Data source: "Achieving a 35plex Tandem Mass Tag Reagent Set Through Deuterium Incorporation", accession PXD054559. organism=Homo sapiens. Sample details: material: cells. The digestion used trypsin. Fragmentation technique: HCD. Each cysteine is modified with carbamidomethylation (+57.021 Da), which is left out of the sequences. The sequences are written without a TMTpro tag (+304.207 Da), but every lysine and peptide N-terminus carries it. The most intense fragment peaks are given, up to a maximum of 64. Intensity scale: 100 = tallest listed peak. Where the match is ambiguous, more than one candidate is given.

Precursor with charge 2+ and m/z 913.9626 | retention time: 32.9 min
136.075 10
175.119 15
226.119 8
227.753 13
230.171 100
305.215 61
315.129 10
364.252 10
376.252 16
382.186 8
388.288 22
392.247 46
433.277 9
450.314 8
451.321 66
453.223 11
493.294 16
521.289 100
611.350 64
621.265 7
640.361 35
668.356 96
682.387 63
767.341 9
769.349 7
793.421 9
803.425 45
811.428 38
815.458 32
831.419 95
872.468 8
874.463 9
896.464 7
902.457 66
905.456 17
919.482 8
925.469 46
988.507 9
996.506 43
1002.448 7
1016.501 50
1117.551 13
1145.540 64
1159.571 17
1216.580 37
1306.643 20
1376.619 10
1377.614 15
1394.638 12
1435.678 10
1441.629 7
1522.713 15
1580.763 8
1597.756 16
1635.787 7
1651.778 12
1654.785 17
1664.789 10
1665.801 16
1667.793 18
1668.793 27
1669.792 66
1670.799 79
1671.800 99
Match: SEFYANEACK, probability 99%
Modified residues: only the fixed ones | Molecular formula: C68[13C]14H125N15[15N]4O25S | Calculated monoisotopic mass: 1825.9166 Da | Precursor error: -3.2 ppm | Intensity explained: 63% | Measured neutral mass: 1825.911 Da | Stretches of unproven order: none
Annotation: Imm-Y (136.075), intact tag (305.215), int. ANE (315.129), a(1) (364.252), b(1) (392.247), y(1) (451.321), a(2) (493.294), b(2) (521.289), y(2) (611.350), a(3) (640.361), b(3) (668.356), y(3) (682.387), y(4)-H2O (793.421), a(4) (803.425), y(4) (811.428), b(4) (831.419), a(5) (874.463), b(5) (902.457), precursor-NH3^2+ (905.456), y(5) (925.469), a(6) (988.507), y(6) (996.506), b(6) (1016.501), a(7) (1117.551), b(7) (1145.540), y(7) (1159.571), b(8) (1216.580), y(8) (1306.643), b(9) (1376.619), b(9) isotope (1377.614), y(9) (1435.678)